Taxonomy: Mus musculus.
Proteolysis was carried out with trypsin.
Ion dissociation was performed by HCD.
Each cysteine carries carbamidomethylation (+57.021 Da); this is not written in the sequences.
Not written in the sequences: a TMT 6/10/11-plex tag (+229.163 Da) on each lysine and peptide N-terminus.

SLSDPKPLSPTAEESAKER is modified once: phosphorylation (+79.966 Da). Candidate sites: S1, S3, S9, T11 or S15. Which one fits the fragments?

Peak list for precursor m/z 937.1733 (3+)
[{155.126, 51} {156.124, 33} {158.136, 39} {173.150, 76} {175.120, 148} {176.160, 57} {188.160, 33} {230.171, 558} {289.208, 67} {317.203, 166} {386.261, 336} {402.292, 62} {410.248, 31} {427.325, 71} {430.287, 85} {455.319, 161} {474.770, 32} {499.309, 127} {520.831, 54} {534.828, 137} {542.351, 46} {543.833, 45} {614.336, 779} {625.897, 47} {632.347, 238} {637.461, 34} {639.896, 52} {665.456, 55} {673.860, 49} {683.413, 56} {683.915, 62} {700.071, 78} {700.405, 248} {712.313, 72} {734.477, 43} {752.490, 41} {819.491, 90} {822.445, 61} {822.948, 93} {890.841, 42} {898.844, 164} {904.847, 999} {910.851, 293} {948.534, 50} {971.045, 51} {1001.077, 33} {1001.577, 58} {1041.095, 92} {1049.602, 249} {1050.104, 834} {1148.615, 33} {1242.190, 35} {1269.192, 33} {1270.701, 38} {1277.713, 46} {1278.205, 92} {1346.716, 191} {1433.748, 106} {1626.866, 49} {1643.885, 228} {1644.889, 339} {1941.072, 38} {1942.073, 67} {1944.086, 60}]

So it is S3: SLS(ph)DPKPLSPTAEESAKER. b1 at 317.203 and b2 at 430.287: consistent with S3, not with S1. Agreement with b4 at 712.313, y15 2+ at 1049.602 and y11 at 1433.748 is found for S3 but not for S9. The evidence from y15 2+ at 1049.602, y10 at 1346.716 and y11 at 1433.748 fits S3 and not T11.

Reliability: 0.99
Labelled peaks: 175.12 -> y1 | 230.17 -> whole tag | 289.21 -> a1 | 317.20 -> b1 | 402.29 -> a2 | 410.25 -> y5 2+ | 427.33 -> int. PK-CO | 430.29 -> b2 | 455.32 -> int. PK | 474.77 -> y6 2+ | 499.31 -> b3-H3PO4 | 534.83 -> b6-H3PO4 2+ | 614.34 -> b4-H3PO4 | 632.35 -> b7 2+ | 639.90 -> b8-H3PO4 2+ | 665.46 -> int. PKPL | 673.86 -> y10 2+ | 683.41 -> b9-H3PO4 2+ | 683.92 -> b9-H3PO4 2+ isotope | 712.31 -> b4 | 752.49 -> int. PKPLS | 819.49 -> y5 | 822.45 -> y13 2+ | 822.95 -> y13 2+ isotope | 948.53 -> y6 | 1001.08 -> y14 2+ | 1001.58 -> y14 2+ isotope | 1041.10 -> y15-NH3 2+ | 1049.60 -> y15 2+ | 1148.62 -> y8 | 1346.72 -> y10 | 1433.75 -> y11 | 1626.87 -> y13-NH3 | 1643.89 -> y13 | 1644.89 -> y13 isotope